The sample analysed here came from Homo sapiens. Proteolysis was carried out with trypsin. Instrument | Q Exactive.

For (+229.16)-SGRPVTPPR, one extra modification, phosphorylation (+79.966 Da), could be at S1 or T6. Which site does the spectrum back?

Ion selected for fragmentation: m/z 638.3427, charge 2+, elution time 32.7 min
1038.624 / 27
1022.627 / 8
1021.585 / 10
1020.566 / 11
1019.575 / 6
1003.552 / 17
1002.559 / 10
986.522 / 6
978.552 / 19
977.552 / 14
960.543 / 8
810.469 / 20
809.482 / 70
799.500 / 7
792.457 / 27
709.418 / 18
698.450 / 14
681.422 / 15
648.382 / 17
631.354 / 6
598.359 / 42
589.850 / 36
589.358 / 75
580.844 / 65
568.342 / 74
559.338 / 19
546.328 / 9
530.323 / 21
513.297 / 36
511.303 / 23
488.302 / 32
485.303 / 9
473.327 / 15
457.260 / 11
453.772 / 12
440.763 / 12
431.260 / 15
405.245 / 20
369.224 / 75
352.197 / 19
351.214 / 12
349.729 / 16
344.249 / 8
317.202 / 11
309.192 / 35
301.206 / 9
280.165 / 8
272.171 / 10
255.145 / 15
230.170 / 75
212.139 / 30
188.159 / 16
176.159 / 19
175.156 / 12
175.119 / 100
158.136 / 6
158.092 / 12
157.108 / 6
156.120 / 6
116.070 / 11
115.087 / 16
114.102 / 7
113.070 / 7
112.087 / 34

The ion evidence from b1+ at 317.202 and b3+ at 530.323 matches a modified T6 and not a modification on S1. The modification is assigned to T6: (+229.16)-SGRPVT(+79.97)PPR.

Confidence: 99%
What each peak is: 175.119: y1+ | 272.171: y2+ | 369.224: y3+ | 317.202: b1+ | 530.323: b3+ | 157.108: y1-H2O+ | 158.092: y1-NH3+ | 255.145: y2-NH3+ | 351.214: y3-H2O+ | 352.197: y3-NH3+ | 648.382: y6-H3PO4+ | 431.260: y8-H3PO4++ | 513.297: b3-NH3+ | 709.418: b5-NH3+ | 809.482: b6-H3PO4+ | 405.245: b6-H3PO4++ | 453.772: b7-H3PO4++ | 589.358: precursor-H3PO4++ | 112.087: Imm-R-NH3 | 230.170: whole tag